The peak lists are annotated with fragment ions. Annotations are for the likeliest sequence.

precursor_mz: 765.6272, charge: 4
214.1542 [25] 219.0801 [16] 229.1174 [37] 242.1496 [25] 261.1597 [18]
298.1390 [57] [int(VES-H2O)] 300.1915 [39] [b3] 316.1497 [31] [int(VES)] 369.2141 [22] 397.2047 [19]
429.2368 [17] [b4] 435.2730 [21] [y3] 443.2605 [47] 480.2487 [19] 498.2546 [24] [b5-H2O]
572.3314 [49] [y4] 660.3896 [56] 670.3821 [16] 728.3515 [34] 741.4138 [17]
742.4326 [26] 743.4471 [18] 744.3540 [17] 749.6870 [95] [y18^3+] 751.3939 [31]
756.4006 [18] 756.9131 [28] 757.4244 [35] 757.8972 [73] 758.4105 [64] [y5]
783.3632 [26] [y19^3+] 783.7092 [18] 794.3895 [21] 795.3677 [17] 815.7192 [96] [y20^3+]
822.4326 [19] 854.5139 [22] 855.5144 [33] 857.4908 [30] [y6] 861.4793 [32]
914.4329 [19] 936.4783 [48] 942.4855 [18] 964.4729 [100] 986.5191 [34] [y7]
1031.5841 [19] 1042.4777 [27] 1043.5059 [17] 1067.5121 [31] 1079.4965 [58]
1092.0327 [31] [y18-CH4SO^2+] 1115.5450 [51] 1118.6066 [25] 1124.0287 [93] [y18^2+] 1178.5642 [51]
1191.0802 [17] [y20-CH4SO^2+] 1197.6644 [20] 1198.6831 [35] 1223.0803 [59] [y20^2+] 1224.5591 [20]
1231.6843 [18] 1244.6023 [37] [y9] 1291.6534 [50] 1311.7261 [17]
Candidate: SLVESVPTPSM(+15.99)NKESNVEEEVWHFLR, 90%
Theoretical neutral mass: 3058.4706 Da
Error: +3.0 ppm
Bond coverage: 11 of 25
From protein: Inorganic pyrophosphatase 2, mitochondrial (Ppa2, Q91VM9)
Taxon: Mus musculus
Residues whose order the peaks leave open: S1-V3, S5-V6, P9-V17, F24-R26

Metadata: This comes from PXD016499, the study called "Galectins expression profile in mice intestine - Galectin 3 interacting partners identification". The specimen is from Mus musculus. Sample conditions: strain: C57BL/6; material: jejunum enterocytes. The protein sample was treated with trypsin for digestion. Spectra were acquired by HCD fragmentation.